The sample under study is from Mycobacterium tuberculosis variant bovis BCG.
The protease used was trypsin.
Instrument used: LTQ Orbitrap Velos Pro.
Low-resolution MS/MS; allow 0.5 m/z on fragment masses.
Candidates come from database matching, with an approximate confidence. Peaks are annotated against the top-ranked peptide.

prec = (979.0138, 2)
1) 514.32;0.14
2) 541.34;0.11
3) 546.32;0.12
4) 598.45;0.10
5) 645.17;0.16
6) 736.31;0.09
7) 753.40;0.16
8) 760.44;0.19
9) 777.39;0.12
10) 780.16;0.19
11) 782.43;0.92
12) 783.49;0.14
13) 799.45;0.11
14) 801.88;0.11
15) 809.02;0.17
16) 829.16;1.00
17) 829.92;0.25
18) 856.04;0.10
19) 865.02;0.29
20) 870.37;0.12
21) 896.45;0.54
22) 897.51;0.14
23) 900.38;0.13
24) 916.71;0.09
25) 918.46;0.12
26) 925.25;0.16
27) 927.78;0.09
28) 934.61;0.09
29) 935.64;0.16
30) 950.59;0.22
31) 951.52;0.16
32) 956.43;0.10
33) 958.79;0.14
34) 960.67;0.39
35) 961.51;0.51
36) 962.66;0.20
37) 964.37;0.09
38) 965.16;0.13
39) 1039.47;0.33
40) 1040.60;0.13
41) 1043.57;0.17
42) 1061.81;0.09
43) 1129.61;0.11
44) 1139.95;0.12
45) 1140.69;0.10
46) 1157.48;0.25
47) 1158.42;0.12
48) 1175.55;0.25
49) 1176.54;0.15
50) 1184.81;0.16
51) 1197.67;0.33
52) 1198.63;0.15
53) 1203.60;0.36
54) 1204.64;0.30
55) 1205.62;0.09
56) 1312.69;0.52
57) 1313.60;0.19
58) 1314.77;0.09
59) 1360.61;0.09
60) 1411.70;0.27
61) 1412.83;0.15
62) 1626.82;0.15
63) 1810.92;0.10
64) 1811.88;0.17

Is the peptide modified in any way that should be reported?
Yes, it bears methylation on E10.

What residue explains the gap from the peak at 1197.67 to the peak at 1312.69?
Observed 115.02, residue mass 115.03, matched to aspartate (D).

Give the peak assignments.
541.34 y_5, 598.45 y_6 +G, 782.43 y_8 +PS, 896.45 y_9 +N, 1039.47 y_10 +E(me), 1140.69 y_11 +T, 1197.67 y_12 +G, 1312.69 y_13 +D, 1411.70 y_14 +V, 780.16 y_15++ +F, 865.02 y_17++ +LG, 546.32 b_5, 760.44 b_7 +VD, 918.46 b_9 +GT, 1175.55 b_11 +E(me)N, 1626.82 b_16, 1810.92 b_18 +AI, 900.38 b_9-H2O, 1043.57 b_10-H2O, 1157.48 b_11-H2O, 799.45 b_8-H2O or y_16-H2O++, 783.49 y_8 isotope, 897.51 y_9 isotope, 1040.60 y_10 isotope, 1158.42 b_11-H2O isotope, 1176.54 b_11 isotope, 1198.63 y_12 isotope, 1313.60 y_13 isotope, 1412.83 y_14 isotope

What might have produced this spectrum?
DLLGFVDGTE(me)NPSGPIAIK
Conf.: probable, 90%
Other candidates: none in contention

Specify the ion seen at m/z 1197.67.
m/z 1197.67 represents y_12, namely the last 12 residues (GTENPSGPIAIK), charge 1+.

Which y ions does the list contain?
y5, y6, y8, y9, y10, y11, y12, y13, y14, y15 and y17.

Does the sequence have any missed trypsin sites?
Count: 0.

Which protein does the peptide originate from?
Dye-decolorizing peroxidase (dyp, I6Y4U9), residues 143 to 161.